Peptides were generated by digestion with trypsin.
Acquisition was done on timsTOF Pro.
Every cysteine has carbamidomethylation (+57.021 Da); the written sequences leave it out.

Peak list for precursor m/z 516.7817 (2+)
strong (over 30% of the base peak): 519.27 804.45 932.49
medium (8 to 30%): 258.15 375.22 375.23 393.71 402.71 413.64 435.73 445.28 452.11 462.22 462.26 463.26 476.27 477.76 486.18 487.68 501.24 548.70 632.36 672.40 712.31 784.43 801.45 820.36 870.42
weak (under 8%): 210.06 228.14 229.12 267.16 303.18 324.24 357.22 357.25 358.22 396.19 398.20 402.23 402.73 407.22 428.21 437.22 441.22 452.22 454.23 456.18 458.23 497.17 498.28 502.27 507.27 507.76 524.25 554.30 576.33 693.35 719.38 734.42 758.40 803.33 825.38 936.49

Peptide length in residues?
The peptide has 10 residues.

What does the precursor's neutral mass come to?
Multiplying (m/z − 1.00728) by 2 gives a neutral mass of 1031.549 Da.

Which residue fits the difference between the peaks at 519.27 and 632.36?
Observed difference: 113.09. Matching residue: leucine or isoleucine (L/I). Residue mass: 113.08.

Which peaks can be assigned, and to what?
375.22 -> y3, 462.26 -> y4, 519.27 -> y5, 632.36 -> y6, 804.45 -> y8, 402.73 -> y8²⁺, 229.12 -> b2, 357.22 -> y3-H2O, 258.15 -> internal LGS

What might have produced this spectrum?
VEATLGSLDK (99%)

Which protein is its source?
Cyclic beta 1-2 glucan synthetase (BruAb1_0108, Q57FR0), residues 1076 to 1085.

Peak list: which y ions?
y3, y4, y5, y6 and y8.

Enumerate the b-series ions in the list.
b2.

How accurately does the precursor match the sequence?
The theoretical m/z is 516.7822, which gives an error of -1.0 ppm.